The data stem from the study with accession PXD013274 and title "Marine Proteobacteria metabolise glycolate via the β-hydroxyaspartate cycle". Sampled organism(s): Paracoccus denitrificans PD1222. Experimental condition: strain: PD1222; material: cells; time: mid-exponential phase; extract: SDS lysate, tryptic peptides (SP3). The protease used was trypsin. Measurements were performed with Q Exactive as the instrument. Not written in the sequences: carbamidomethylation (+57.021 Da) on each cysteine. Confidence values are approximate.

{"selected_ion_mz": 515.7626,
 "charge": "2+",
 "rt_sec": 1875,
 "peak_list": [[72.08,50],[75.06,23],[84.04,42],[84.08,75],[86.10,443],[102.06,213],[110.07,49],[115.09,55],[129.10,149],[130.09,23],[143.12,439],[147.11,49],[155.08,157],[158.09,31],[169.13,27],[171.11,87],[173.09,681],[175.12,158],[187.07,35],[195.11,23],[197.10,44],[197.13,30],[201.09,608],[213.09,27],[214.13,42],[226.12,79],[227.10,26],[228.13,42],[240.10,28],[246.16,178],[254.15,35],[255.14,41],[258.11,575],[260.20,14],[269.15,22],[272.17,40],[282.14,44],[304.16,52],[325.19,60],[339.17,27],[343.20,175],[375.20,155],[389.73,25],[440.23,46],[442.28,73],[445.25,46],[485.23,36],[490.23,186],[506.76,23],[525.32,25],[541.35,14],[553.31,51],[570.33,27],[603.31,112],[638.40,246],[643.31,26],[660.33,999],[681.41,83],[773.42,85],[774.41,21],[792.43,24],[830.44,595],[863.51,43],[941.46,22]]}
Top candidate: AEGIGLDEAR, high
Molecular formula: C42H71N13O17; Explained intensity: 72%; Cleavages seen: 8 of 9; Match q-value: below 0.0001; From protein: Short-chain dehydrogenase/reductase SDR (Pden_2349, A1B4J5); Protein positions: 202-211; Organism: Paracoccus denitrificans
Assignments:
- immonium E-H2O, 84.04
- immonium L/I, 86.10
- immonium E, 102.06
- GI-CO internal, 143.12
- y1-NH3, 158.09
- GI internal, 171.11
- a2, 173.09
- y1, 175.12
- EG internal, 187.07
- b2, 201.09
- GIG internal, 228.13
- b3-H2O, 240.10
- y2, 246.16
- b3, 258.11
- y3, 375.20
- y4, 490.23
- parent-H2O^2, 506.76
- y5, 603.31
- y6-NH3, 643.31
- y6, 660.33
- y7, 773.42
- y8, 830.44
- y9-H2O, 941.46
Probable second peptide in the scan: GRPELKPQPVAVPR, charge 3, m/z 515.31; its peaks: b2 214.13, y2 272.17, b4 440.23, y4 442.28, y5 541.35, b5 553.31, y6 638.40, b6 681.41, y8 863.51